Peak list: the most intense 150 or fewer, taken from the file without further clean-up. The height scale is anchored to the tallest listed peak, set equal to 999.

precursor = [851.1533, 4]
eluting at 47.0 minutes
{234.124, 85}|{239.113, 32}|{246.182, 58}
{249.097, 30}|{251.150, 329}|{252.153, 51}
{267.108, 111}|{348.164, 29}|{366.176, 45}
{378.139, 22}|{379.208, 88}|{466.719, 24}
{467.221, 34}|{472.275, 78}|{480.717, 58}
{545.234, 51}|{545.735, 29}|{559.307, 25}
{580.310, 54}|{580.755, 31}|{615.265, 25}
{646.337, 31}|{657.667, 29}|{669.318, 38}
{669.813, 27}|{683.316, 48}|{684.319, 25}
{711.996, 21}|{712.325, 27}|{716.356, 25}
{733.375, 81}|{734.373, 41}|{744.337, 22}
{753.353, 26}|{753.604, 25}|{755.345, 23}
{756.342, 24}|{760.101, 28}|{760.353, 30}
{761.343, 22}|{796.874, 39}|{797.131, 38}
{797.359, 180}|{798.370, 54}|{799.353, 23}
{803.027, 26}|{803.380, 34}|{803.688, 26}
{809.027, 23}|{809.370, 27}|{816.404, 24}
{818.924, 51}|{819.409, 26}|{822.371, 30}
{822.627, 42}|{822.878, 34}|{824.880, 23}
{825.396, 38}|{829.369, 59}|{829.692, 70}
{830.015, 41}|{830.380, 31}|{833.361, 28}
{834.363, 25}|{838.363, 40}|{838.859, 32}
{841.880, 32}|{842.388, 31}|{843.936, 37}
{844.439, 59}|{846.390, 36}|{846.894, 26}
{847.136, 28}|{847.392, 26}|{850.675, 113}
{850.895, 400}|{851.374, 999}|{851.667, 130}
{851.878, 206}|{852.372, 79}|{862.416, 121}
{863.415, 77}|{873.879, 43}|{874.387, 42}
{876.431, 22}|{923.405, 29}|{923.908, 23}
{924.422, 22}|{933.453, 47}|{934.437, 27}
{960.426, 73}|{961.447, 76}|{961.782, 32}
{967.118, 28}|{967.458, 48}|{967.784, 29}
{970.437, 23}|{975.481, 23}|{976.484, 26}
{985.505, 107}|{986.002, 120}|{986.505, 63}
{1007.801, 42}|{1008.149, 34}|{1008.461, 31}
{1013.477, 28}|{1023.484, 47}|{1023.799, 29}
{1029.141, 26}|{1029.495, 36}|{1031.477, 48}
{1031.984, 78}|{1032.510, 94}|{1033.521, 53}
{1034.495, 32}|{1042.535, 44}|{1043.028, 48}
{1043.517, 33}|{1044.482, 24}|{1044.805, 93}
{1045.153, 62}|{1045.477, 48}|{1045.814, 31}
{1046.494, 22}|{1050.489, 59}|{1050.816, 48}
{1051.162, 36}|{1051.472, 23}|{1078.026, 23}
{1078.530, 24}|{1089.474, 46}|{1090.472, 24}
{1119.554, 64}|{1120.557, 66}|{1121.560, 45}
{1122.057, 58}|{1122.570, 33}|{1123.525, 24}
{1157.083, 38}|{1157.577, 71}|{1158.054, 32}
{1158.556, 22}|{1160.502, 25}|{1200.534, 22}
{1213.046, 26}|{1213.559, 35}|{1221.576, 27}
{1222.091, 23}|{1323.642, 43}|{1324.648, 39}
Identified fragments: 239.113 [a2], 249.097 [b2-H2O], 267.108 [b2], 348.164 [b3-H2O], 366.176 [b3], 467.221 [b4], 480.717 [b8++], 545.234 [b9++], 545.735 [b9++ isotope], 580.310 [b5], 580.755 [b10++], 615.265 [b11-H2O++], 683.316 [b6], 684.319 [b6 isotope], 756.342 [b14-H2O++], 797.359 [b7], 843.936 [y14++], 844.439 [y14++ isotope], 933.453 [b25+++], 960.426 [b8], 967.118 [b26+++], 967.458 [b26+++ isotope], 976.484 [y17-H2O++], 985.505 [y17++], 986.002 [y17++ isotope], 986.505 [y17++ 2nd isotope], 1042.535 [y18++], 1043.028 [y18++ isotope], 1078.026 [y19++], 1078.530 [y19++ isotope], 1089.474 [b9], 1090.472 [b9 isotope], 1157.083 [y21++], 1157.577 [y10], 1160.502 [b10], 1221.576 [y22++]
Rank 1: HEVTICNYEASANPADHRVHQVTPQTHFIS (prob. 0.99)
Mods: none
Formula: C147H221N45O47S
Protein match: PITH domain-containing protein 1 (PITHD1, Q9GZP4)
Species: Homo sapiens
Observed mass: 3400.584 Da
Order taken from the database: H1-E2, P14-D16, H17-H20, Q21-Q25, H27-S30

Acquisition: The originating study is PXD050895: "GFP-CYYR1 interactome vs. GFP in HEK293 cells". Taxon: Homo sapiens. Proteins were cut into peptides with trypsin. MS/MS on Q Exactive HF-X, fragmentation by HCD.